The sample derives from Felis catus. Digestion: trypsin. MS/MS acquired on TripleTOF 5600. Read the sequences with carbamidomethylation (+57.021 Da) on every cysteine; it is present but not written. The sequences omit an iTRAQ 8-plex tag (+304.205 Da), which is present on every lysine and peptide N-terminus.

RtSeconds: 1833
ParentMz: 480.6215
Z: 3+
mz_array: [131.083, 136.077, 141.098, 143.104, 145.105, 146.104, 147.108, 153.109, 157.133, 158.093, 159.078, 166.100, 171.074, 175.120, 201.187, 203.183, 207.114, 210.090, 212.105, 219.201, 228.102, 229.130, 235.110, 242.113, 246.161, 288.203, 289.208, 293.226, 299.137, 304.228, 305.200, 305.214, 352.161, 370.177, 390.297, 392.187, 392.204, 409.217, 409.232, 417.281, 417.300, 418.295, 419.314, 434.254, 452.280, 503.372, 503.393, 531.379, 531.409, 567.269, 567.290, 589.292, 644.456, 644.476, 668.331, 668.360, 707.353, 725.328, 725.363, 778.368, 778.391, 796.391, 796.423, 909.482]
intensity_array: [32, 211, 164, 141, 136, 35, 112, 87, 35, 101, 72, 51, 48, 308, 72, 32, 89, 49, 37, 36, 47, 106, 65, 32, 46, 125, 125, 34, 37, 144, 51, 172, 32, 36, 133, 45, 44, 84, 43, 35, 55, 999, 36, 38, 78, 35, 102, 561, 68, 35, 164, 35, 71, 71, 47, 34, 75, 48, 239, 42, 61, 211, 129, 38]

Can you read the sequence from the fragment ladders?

Precursor m/z 480.6215, charge 3+, neutral mass 1438.843 Da.

y fragments, read from the C-terminus, starting with one water and one proton (19.018):
y1 175.120: +156.102 = R
y2 246.161: +71.041 = A
y3 409.217: +163.056 = Y
y5 567.290: +158.073 = possibly A + S, or G + T
y6 668.331: +101.041 = T
y7 725.363: +57.032 = G
y8 796.391: +71.028 = A
y9 909.482: +113.091 = L/I
From the final y ion to the whole peptide (MH+): 530.37 = a mass that would fit L/I + L/I, after taking off the terminal +304.21

b ladder as read from the N-terminus, with a proton (1.007) as the base:
b1 418.295: +417.288 = L/I with the terminal +304.21
b2 531.379: +113.084 = L/I
b3 644.456: +113.077 = L/I

Reading, N- to C-terminus: LLLAGT{158.073}YAR (unresolved stretches are given as masses). Any L could be I.

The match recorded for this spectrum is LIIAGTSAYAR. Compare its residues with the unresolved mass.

SA accounts for the 158.073 gap (calc. 158.069).
The peptide's calculated mass is 1438.845 Da.

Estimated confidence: very strong, 99%
Peak labels:
175.120 y1+
246.161 y2+
409.217 y3+
567.290 y5+
668.331 y6+
725.363 y7+
796.391 y8+
909.482 y9+
418.295 b1+
531.379 b2+
644.456 b3+
158.093 y1-NH3+
229.130 y2-NH3+
392.187 y3-NH3+
707.353 y7-H2O+
778.391 y8-H2O+
390.297 a1+
503.393 a2+
136.077 Y immonium
305.214 cleaved tag